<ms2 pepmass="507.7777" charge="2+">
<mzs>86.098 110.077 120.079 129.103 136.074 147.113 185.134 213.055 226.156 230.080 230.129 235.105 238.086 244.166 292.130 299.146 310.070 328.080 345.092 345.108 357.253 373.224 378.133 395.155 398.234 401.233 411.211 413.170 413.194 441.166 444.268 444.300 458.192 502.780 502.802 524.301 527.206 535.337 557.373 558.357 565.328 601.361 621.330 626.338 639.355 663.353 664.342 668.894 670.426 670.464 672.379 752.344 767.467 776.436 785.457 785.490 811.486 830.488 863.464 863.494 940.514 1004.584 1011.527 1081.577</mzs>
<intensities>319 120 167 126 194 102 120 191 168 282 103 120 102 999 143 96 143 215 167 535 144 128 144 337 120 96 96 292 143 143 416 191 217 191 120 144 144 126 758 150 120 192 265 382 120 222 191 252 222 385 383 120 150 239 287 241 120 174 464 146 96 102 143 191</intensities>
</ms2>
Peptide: DNDLISLPK
Confidence: 0.99
Mods: none | Monoisotopic mass: 1013.5393 Da | Precursor mass error: +1.5 ppm | Bond coverage: 6 of 8 | Precursor neutral mass: 1013.541 Da | Residues the ladder does not order: D1-N2, I5-S6
Fragment assignments: {"y2": 244.166, "y5": 557.373, "b3": 345.108, "y6": 670.464, "imm. L/I": 86.098, "b2": 230.080, "y7": 785.490, "b4": 458.192, "b3-NH3": 328.080, "b2-NH3": 213.055, "y2-H2O": 226.156, "y7-H2O": 767.467, "y3": 357.253, "b4-NH3": 441.166, "y1-H2O": 129.103, "y1": 147.113}

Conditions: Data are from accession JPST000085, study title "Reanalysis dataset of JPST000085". The sample was taken from Homo sapiens. Experimental condition: strain: 585A1 induced pluripotent stem cell line; material: cells. Protease: trypsin. Which instrument? TripleTOF 5600.